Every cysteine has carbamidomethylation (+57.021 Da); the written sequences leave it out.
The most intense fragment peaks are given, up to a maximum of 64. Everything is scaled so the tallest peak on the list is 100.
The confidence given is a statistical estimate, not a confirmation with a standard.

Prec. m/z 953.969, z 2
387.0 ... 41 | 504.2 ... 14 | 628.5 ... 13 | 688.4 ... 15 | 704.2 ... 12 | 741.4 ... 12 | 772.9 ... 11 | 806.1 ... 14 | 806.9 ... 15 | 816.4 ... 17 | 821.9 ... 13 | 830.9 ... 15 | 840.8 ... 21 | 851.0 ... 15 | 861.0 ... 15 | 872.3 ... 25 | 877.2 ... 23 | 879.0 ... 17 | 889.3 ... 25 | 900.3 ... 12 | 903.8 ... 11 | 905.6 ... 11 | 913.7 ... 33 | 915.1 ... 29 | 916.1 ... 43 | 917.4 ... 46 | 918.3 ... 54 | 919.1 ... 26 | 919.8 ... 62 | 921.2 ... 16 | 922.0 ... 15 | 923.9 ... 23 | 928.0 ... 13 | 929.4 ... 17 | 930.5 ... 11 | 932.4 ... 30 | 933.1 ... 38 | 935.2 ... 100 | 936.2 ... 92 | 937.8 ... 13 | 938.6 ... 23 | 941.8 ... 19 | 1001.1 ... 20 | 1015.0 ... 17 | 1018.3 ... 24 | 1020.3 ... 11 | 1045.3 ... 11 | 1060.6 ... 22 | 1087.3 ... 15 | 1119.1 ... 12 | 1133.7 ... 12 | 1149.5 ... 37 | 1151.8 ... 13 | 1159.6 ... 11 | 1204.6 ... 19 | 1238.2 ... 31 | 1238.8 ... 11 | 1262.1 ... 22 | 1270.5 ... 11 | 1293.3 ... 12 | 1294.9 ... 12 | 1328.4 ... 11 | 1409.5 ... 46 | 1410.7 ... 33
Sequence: NIGNVFLMTDAQVAEER [fairly confident]
Modified residues: none; Theoretical neutral mass: 1905.9255 Da; Explained intensity: 19%; Observed mass: 1905.923 Da; Order taken from the database: N1-V5, F6-L7, D10-V13, A14-R17
Peak identities:
- y4, 504.2
- b8-NH3, 872.3
- b8, 889.3
- y8-NH3, 900.3
- y8, 917.4
- y9, 1018.3
- b10-H2O, 1087.3
- y10, 1149.5
- y12, 1409.5
- y12+i, 1410.7

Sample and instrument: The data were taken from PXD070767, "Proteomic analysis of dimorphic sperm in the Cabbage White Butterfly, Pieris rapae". Sample: Pieris rapae rapae. Sperm from ejaculatory duct separated by panning in PBS with protease inhibitor, pelleted; tryptic peptides on 50 cm PepMap C18, 240 min gradient, Orbitrap Fusion Lumos DDA positive mode, CID MS2; label-free quantification in Proteome Discoverer 2.4. Recorded for this sample: health: wild-caught adult male. Digestion of the proteins employed trypsin. The peptide ions were fragmented by CID; the mass spectrometer was Orbitrap Fusion Lumos. The fragment scans are low resolution (about ±0.5 m/z).